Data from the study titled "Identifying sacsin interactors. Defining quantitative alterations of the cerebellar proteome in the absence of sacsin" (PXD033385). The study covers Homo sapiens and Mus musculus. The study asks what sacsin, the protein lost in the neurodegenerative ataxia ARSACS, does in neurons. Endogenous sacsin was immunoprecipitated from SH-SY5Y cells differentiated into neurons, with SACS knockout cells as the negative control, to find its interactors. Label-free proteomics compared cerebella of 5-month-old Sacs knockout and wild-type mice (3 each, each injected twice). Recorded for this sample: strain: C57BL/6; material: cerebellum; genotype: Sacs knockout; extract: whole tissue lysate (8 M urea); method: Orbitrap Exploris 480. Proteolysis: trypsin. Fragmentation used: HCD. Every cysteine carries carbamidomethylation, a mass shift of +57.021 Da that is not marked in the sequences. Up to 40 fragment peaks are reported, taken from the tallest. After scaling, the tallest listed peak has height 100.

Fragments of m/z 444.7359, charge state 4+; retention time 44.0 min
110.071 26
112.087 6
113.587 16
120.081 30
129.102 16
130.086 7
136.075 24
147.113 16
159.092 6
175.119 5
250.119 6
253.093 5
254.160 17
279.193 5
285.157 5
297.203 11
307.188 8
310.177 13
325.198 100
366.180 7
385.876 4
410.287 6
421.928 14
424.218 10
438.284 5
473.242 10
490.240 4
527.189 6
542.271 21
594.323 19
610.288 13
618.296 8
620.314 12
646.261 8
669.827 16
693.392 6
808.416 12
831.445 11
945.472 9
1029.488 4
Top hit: RPAIFT[Dehydrated]YHDVGLNYK 0.85; else anything else 0.15
PTMs: dehydration on T6
Elemental formula: C84H122N22O21
Monoisotopic mass: 1774.9155 Da
Bond coverage: 11 of 14
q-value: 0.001
Interpreted peaks: 110.07 is imm H; 112.09 is imm R-NH3; 120.08 is imm F; 129.10 is y1-H2O; 130.09 is y1-NH3; 136.08 is imm Y; 147.11 is y1; 253.09 is internal-HD; 254.16 is b2; 285.16 is internal-GLN; 297.20 is a3; 307.19 is b3-H2O; 310.18 is y2; 325.20 is b3; 410.29 is a4; 424.22 is y3; 438.28 is b4; 473.24 is y8²⁺; 542.27 is b9²⁺; 594.32 is y5; 620.31 is b11²⁺; 669.83 is y11²⁺; 693.39 is y6; 808.42 is y7; 831.45 is b7; 945.47 is y8